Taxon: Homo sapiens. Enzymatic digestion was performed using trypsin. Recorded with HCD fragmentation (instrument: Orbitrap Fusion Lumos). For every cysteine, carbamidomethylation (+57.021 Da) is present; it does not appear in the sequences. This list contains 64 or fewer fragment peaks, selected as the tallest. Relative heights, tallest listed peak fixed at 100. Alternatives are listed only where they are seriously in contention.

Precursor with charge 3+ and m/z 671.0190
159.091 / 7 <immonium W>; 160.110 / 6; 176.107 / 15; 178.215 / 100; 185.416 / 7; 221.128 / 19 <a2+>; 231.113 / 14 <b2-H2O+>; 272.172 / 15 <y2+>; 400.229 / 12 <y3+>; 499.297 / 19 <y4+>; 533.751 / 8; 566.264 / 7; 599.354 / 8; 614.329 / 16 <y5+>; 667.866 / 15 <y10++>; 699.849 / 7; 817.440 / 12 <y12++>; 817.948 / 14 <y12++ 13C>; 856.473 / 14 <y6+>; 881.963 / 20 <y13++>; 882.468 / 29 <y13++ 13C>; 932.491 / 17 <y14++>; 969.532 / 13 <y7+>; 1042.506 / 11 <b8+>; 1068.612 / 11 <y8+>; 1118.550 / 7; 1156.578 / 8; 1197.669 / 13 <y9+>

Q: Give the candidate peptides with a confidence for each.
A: FTEWLHEVLK[GG]DVQPR
Probability: 0.99